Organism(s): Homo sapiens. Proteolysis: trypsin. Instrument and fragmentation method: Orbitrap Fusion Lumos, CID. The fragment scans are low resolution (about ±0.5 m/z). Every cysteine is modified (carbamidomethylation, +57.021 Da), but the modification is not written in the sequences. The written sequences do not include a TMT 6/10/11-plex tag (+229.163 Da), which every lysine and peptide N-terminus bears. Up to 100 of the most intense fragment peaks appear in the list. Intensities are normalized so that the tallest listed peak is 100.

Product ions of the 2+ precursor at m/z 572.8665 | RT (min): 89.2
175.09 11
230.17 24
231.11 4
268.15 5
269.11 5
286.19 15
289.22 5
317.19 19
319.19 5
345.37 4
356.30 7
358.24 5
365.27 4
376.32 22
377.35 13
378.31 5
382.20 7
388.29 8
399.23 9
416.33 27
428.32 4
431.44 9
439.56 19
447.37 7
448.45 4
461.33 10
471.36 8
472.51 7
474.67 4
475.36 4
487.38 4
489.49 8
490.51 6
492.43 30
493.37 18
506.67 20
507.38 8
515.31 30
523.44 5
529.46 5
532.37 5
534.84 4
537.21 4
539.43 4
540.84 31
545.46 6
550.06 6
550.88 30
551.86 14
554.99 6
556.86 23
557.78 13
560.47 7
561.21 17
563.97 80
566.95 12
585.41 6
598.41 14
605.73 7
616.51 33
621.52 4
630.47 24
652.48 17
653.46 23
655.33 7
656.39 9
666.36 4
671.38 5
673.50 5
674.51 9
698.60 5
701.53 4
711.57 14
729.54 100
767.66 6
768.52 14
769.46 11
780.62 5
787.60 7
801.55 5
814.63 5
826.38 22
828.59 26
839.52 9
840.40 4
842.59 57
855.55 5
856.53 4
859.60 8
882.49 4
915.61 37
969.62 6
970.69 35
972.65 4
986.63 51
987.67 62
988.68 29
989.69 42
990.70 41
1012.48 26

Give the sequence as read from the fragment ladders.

In neutral form, the 2+ precursor at m/z 572.8665 has a mass of 1143.718 Da.

The y series is read from the C-terminus and starts from water plus a proton (19.018):
y1 175.09: +156.07 = R
y(n) 529.46: +354.37 = unidentified residues
y(n) 630.47: +101.01 = T
y(n) 729.54: +99.07 = V
y(n) 828.59: +99.05 = V
What remains between the final y ion and the whole peptide (MH+)? 316.14 = S with the terminal +229.16

b ions in order from the N-terminus, measured from a proton (1.007):
b1 317.19: +316.18 = S with the terminal +229.16
b3 515.31: +198.12 = possibly P + T, or V + V (order not shown)
b4 616.51: +101.20 = T
b6 842.59: +226.08 = possibly E + P, or L/I + L/I (order not shown)
b7 970.69: +128.10 = Q
Last b ion to whole peptide (MH+, less water): 156.03 = R

So far the sequence reads SVVT[226.08 Da]QR, with masses in place of the unread parts.

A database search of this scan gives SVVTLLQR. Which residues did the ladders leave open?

- LL: calculated 226.168, observed 226.08
Peptide mass: 1143.718 Da (calculated).

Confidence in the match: very high
Matched peaks:
mz,ion
729.54,y6
563.97,precursor-H2O^2
842.59,b6
970.69,b7
616.51,b4
515.31,b3
416.33,y3 or b2
828.59,y7
630.47,y5
317.19,b1
286.19,y2-NH3
711.57,b5-H2O
598.41,b4-H2O
175.09,y1
388.29,a2
529.46,y4
289.22,a1
814.63,a6
487.38,a3
701.53,a5